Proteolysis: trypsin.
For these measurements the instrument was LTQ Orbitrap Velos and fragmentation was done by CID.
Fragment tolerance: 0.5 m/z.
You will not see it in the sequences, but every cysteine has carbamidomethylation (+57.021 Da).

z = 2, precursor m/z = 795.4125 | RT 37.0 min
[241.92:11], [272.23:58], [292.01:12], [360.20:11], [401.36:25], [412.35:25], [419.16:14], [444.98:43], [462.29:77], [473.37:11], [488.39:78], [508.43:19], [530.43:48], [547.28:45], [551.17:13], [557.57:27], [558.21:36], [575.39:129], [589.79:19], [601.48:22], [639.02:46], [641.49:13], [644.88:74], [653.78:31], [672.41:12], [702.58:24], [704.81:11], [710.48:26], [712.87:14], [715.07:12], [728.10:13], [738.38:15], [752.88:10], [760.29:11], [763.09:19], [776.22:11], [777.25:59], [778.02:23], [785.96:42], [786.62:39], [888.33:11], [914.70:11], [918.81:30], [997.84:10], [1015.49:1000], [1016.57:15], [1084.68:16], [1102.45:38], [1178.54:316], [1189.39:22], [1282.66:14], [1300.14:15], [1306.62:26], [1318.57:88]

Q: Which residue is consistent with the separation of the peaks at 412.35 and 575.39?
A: Observed difference: 163.04. Matching residue: tyrosine (Y). Residue mass: 163.06.

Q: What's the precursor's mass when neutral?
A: From (m/z − 1.00728) × 2 we get 1588.810 Da.

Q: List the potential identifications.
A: IGLQYPESTISEPR
Probability: 0.99

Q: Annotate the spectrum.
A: 272.23 (y2); 401.36 (y3); 412.35 (b4); 488.39 (y4); 547.28 (a5); 558.21 (b5-17); 575.39 (b5); 601.48 (y5); 644.88 (y11-18(2+)); 653.78 (y11(2+)); 702.58 (y6); 710.48 (y12(2+)); 786.62 (precursor-18(2+)); 1015.49 (y9); 1016.57 (y9+i); 1102.45 (b10); 1178.54 (y10); 1306.62 (y11); 1318.57 (b12)

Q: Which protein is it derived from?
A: Extracellular serine carboxypeptidase like protein (HYQ45_001402, A0A8I3A080), residues 491 to 504; it is shared, with other genes numbering 1.

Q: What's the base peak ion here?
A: Ion y9 is the peak at m/z 1015.49: the last 9 residues (PESTISEPR), charge 1+.